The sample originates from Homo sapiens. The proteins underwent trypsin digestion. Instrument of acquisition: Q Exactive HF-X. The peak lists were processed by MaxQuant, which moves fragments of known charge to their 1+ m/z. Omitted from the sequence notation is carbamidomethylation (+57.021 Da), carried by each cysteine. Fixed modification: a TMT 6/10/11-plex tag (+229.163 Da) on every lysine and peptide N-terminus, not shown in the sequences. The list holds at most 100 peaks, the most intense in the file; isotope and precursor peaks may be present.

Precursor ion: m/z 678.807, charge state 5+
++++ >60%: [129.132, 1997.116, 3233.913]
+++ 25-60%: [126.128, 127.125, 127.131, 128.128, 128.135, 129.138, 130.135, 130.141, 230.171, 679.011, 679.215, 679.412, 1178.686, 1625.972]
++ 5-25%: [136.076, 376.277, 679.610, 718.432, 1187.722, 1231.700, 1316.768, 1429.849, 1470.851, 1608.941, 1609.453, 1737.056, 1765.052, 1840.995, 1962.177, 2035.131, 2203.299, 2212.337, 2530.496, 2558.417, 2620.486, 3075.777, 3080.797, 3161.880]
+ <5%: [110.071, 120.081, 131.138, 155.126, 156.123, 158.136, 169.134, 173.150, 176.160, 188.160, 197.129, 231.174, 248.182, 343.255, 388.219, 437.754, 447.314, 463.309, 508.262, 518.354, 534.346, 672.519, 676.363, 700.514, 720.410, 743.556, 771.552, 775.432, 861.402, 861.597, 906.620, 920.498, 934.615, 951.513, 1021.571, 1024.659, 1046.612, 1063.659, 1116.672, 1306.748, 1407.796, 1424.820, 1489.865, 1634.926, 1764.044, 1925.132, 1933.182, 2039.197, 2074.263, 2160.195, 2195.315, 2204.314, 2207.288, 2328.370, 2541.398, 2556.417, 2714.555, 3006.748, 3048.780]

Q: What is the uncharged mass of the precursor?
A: It is 3388.999 Da, since (m/z − 1.00728) × 5 gives that value.

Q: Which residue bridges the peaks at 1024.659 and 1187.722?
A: For a gap of 163.063, the match is tyrosine (Y), with residue mass 163.063.

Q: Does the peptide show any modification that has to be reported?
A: Negative.

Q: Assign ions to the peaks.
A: {"376.277": "y1", "861.597": "y3", "1024.659": "y4", "1187.722": "y5", "1316.768": "y6", "1429.849": "y7", "1625.972": "y9", "2212.337": "y12", "343.255": "b1", "700.514": "b2", "771.552": "b3", "934.615": "b4", "1063.659": "b5", "1178.686": "b6", "1306.748": "b7", "1407.796": "b8", "1765.052": "b9", "2074.263": "b12", "2203.299": "b13", "1608.941": "y9-NH3", "2195.315": "y12-NH3", "672.519": "a2", "743.556": "a3", "906.620": "a4", "1737.056": "a9", "136.076": "imm. Y", "230.171": "whole tag", "126.128": "tag reporter", "127.125": "tag reporter", "127.131": "tag reporter", "128.128": "tag reporter", "128.135": "tag reporter", "129.132": "tag reporter", "129.138": "tag reporter", "130.135": "tag reporter", "130.141": "tag reporter", "131.138": "tag reporter", "231.174": "whole tag+i", "2204.314": "b13+i"}

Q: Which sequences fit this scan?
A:
  LKAYEDQTKPVLEYYQKK 0.99

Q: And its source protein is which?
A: GTP:AMP phosphotransferase AK3, mitochondrial (AK3, Q9UIJ7), residues 173 to 190.

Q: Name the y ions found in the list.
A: y1, y3, y4, y5, y6, y7, y9 and y12.